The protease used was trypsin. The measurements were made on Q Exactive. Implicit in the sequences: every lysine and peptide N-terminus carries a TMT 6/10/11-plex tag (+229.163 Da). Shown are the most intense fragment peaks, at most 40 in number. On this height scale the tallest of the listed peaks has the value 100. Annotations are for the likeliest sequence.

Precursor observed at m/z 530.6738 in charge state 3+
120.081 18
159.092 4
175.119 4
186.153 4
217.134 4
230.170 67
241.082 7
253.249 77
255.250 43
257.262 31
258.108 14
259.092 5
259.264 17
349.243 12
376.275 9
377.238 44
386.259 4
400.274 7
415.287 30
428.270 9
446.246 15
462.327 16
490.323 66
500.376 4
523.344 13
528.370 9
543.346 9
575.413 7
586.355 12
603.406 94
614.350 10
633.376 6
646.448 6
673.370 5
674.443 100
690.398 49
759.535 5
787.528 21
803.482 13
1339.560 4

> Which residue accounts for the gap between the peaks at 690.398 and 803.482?
The interval measures 113.084 and matches leucine or isoleucine (L/I), residue mass 113.084.

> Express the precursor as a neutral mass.
First m/z − 1.00728, then × 3: 1589.000 Da.

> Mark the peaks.
b4+ 674.443, b3+ 603.406, cleaved tag 230.170, b2+ 490.323, y4+ 690.398, b1+ 377.238, internal-GK 415.287, b5+ 787.528, imm(F) 120.081, a2+ 462.327, y2-H2O+ 258.108, y5+ 803.482, a1+ 349.243, internal-GKQ 543.346, internal-LGK 528.370, a3+ 575.413, a4+ 646.448, y3+ 633.376, a5+ 759.535, y2-NH3+ 259.092, y4-NH3+ 673.370

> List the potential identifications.
FILALLGKQE
Probability correct: 99%